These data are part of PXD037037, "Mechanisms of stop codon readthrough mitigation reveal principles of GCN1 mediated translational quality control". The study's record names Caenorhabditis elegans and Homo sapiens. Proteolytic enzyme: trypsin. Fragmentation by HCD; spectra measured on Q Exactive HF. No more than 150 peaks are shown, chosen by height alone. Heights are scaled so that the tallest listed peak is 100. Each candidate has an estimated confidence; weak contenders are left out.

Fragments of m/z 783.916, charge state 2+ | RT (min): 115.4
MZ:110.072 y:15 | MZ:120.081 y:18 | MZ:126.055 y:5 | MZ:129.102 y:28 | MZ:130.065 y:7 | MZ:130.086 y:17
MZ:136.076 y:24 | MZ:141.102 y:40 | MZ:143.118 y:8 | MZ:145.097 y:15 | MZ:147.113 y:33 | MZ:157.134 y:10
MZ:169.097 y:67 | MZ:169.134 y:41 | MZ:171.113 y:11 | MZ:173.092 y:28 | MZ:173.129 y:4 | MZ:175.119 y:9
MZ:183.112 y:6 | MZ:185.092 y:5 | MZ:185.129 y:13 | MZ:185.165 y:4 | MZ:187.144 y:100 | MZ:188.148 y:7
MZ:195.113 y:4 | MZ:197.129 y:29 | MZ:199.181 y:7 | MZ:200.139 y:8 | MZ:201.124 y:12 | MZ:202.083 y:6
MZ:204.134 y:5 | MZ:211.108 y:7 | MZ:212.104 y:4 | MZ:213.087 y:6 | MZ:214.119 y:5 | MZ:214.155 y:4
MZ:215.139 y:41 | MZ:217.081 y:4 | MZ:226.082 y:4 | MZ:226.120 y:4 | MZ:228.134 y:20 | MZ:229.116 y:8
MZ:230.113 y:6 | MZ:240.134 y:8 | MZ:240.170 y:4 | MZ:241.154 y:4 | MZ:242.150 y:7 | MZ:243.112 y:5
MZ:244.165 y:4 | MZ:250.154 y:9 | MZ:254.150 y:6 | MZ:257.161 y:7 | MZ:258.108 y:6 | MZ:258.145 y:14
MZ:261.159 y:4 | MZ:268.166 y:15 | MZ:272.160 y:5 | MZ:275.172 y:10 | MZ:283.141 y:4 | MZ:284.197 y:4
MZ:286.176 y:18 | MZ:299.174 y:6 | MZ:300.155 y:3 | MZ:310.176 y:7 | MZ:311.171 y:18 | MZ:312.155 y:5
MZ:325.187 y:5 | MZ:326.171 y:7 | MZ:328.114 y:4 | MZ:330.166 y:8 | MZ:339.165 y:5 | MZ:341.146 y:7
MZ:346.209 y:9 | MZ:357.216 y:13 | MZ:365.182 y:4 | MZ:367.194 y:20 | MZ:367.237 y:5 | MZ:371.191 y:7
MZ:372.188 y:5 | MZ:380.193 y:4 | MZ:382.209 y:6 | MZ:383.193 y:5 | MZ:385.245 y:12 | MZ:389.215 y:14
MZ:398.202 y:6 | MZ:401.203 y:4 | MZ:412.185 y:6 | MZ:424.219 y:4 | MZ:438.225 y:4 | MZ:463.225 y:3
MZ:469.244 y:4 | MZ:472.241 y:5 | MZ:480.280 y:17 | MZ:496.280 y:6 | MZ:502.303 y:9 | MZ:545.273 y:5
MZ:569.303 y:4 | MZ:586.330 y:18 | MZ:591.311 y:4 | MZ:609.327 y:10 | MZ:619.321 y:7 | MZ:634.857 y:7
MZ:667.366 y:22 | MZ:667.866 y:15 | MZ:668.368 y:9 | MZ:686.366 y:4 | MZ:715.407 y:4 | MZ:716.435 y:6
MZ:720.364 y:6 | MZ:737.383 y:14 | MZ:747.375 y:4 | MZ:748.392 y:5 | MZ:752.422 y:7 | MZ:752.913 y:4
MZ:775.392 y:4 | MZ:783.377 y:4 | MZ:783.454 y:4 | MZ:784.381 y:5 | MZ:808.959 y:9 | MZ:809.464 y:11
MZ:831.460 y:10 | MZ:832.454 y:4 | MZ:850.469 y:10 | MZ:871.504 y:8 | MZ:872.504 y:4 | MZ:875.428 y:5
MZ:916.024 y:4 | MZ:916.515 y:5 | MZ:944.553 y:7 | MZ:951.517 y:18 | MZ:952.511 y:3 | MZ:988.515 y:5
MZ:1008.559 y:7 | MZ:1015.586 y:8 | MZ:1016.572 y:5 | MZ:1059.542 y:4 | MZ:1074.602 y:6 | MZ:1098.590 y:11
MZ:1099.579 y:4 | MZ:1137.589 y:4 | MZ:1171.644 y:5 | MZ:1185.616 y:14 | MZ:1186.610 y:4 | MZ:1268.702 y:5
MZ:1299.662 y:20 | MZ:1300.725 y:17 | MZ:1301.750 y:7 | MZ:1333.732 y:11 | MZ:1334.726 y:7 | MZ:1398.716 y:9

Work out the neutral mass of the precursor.
The m/z less the proton mass (1.00728), all multiplied by 2, is 1565.817 Da.

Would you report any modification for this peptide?
No, none.

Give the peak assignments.
147.11 (y1 +K), 310.18 (y2 +Y), 367.19 (y3 +G), 480.28 (y4 +I), 609.33 (y5 +E), 737.38 (y6 +Q), 850.47 (y7 +I), 951.52 (y8 +T), 1098.59 (y9 +F), 1185.62 (y10 +S), 1299.66 (y11 +N), 1398.72 (y12 +V), 748.39 (y13++ +P), 169.10 (b2 +AP), 268.17 (b3 +V), 382.21 (b4 +N), 469.24 (b5 +S), 129.10 (y1-H2O), 130.09 (y1-NH3), 591.31 (y5-H2O), 720.36 (y6-NH3), 250.15 (b3-H2O), 365.18 (b4-NH3), 141.10 (a2), 240.17 (a3), 775.39 (p-NH3++), 300.16 (internal EIG), 311.17 (internal PVN), 371.19 (internal IQE), 398.20 (internal PVNS), 472.24 (internal TIQE), 545.27 (internal PVNSF), 120.08 (Imm-F), 136.08 (Imm-Y), 1186.61 (y10 isotope)

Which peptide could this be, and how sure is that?
#1 APVNSFTIQEIGYK 0.99

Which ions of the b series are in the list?
b2, b3, b4 and b5.

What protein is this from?
Dystroglycan 1 (dgn-1, Q22629, Caenorhabditis elegans), residues 373 to 386.